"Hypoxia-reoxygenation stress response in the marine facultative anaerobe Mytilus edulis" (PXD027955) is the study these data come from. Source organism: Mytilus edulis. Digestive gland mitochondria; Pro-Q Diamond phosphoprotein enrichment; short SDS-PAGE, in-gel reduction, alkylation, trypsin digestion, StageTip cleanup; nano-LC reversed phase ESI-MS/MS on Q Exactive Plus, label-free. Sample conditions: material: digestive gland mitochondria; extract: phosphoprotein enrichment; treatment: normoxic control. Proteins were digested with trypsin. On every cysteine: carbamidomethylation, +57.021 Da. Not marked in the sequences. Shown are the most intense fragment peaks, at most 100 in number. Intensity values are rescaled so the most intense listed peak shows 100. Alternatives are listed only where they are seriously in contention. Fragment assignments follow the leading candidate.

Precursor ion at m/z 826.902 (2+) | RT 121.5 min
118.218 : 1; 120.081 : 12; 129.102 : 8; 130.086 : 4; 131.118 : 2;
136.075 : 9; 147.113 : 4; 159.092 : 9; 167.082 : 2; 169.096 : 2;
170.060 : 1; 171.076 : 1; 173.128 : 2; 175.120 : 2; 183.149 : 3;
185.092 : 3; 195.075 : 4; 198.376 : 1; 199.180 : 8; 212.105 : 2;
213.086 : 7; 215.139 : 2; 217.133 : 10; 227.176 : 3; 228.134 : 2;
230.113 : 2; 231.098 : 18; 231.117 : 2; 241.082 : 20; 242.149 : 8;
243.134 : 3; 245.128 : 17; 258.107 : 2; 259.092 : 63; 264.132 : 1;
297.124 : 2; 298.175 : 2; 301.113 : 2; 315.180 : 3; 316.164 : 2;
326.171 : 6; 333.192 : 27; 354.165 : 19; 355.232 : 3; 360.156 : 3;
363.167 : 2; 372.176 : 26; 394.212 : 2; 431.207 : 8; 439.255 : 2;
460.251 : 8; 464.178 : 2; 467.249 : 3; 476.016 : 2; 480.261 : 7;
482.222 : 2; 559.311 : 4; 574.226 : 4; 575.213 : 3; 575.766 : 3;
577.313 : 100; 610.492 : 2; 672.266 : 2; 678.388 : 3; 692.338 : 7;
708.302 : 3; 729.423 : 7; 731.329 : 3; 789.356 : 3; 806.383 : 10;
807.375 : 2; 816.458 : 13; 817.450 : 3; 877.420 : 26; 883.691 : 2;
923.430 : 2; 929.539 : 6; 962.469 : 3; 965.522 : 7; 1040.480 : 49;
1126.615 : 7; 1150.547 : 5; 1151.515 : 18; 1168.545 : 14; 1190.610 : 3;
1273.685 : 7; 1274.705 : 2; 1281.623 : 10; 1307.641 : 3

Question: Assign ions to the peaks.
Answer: y1 +K at 147.113 | y2 +W at 333.192 | y3 +F at 480.261 | y4 +P at 577.313 | y5 +D at 692.338 | y6 +N at 806.383 | y7 +A at 877.420 | y8 +Y at 1040.480 | y9 +Q at 1168.545 | y10 +L at 1281.623 | b2 +EE at 259.092 | b3 +L at 372.176 | y1-H2O at 129.102 | y1-NH3 at 130.086 | y2-H2O at 315.180 | y2-NH3 at 316.164 | y6-NH3 at 789.356 | y9-NH3 at 1151.515 | y9-H2O(2+) at 575.766 | b2-H2O at 241.082 | b3-H2O at 354.165 | b4-H2O at 467.249 | a2 at 231.098 | int. DP-CO at 185.092 | int. LL-CO at 199.180 | int. DP at 213.086 | int. EL-CO at 215.139 | int. PF-CO at 217.133 | int. LL at 227.176 | int. LQ at 242.149 | int. EL at 243.134 | int. PF at 245.128 | int. AND at 301.113 | int. LLQ at 355.232 | int. DPF at 360.156 | int. QYA at 363.167 | int. PFW at 431.207 | int. YAND at 464.178 | imm F at 120.081 | imm Y at 136.075 | imm W at 159.092

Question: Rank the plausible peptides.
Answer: EELLQYANDPFWK
Confidence: almost certain

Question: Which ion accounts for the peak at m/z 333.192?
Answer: m/z 333.192 is assigned as y2, that is, the last 2 residues (WK), charge 1+.

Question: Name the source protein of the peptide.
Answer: SLC3A1 (MEDL_48134, A0A8S3TWK2), residues 64 to 76 (not unique: other genes encoding it, 1).

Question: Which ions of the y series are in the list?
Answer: y1, y2, y3, y4, y5, y6, y7, y8, y9 and y10.

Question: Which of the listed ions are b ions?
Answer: b2 and b3.